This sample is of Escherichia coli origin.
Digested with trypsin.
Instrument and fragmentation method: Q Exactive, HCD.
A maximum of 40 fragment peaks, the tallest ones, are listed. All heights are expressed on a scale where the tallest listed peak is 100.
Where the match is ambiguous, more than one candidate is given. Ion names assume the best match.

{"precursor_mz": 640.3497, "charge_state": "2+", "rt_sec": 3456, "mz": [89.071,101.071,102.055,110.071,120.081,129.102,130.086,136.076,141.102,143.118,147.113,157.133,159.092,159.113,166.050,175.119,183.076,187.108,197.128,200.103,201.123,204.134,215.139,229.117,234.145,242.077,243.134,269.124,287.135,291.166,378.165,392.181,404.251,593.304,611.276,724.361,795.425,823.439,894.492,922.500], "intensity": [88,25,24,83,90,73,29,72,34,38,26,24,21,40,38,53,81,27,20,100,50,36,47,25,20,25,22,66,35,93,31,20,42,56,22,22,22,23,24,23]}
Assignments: 204.134 -> y1; 291.166 -> y2; 404.251 -> y3; 795.425 -> y6; 894.492 -> y7; 200.103 -> b2; 287.135 -> b3; 187.108 -> y1-NH3; 183.076 -> b2-NH3; 269.124 -> b3-H2O; 378.165 -> int(VDY); 392.181 -> int(DYL); 101.071 -> Imm-Q; 136.076 -> Imm-Y
Potential peptides: {"AQSVVDYLISK[+57.0215]": "40%", "AQSVVD[+57.0215]YLISK": "10%", "something unlisted": "50%"}